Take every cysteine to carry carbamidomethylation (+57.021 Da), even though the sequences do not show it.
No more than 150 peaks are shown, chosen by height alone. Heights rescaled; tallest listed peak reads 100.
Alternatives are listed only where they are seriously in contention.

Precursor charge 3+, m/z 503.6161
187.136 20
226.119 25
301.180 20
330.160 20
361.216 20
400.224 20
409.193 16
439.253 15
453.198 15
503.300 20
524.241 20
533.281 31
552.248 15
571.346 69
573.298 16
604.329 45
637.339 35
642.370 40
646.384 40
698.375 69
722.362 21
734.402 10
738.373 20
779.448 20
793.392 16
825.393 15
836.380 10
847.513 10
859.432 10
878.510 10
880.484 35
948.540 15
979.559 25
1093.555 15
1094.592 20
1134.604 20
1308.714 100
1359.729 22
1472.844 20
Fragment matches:
y5: 571.346
y11++: 604.329
y6: 642.370
y13++: 698.375
y7: 779.448
y8: 880.484
y9: 979.559
y10: 1094.592
y12: 1308.714
ID: LSTLDVTHAPLVDK
ID confidence: 0.99
Modified residues: none
Mass error: +1.2 ppm
Backbone bonds with an ion: 9 of 13
Source protein: Glycine N-acyltransferase-like protein (Gm4952, Q5FW57)
Location: 170-183
Organism: Mus musculus

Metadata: The sample analysed here came from Mus musculus. enzyme=trypsin. Measurements were performed with TripleTOF 5600 as the instrument.